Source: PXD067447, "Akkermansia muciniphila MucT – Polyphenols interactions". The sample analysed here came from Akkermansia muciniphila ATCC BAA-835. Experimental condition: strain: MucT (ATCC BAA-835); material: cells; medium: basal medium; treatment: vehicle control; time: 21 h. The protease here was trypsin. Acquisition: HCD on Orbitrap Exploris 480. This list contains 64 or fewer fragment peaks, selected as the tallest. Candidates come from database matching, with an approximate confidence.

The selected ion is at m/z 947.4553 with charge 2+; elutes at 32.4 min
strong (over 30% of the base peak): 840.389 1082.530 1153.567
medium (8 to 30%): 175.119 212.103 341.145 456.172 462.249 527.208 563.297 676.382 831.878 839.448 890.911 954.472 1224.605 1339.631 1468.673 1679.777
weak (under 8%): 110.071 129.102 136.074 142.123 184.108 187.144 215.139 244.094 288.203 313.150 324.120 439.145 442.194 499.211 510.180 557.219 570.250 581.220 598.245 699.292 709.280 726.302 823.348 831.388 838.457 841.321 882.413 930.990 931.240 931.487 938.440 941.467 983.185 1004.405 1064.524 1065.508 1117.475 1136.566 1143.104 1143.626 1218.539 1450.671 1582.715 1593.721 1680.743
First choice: ITPNEDAAQDYLTC(pam)LR
ID confidence: 90%
Modified residues: propionamide on C14
Elemental formula: C80H128N22O29S
Monoisotopic mass: 1892.8938 Da
Precursor error: +1.2 ppm
Source protein: Dihydroorotate dehydrogenase (quinone) (pyrD, B2UNA2)
Protein positions: 149-164
Annotation: 136.07: imm. Y; 175.12: y1; 184.11: internal-PN-CO; 187.14: a2; 212.10: internal-PN; 215.14: b2; 244.09: internal-NE; 288.20: y2; 313.15: internal-TPN; 341.15: internal-PNE; 442.19: internal-TPNE; 456.17: internal-PNED; 462.25: y3; 527.21: internal-PNEDA; 563.30: y4; 598.25: internal-PNEDAA; 676.38: y5; 831.39: y14-H2O(2+); 831.88: y14-NH3(2+); 839.45: y6; 840.39: y14(2+); 890.91: y15(2+); 954.47: y7; 1064.52: y8-H2O; 1065.51: y8-NH3; 1082.53: y8; 1153.57: y9; 1224.61: y10; 1339.63: y11; 1450.67: y12-H2O; 1468.67: y12; 1582.72: y13; 1679.78: y14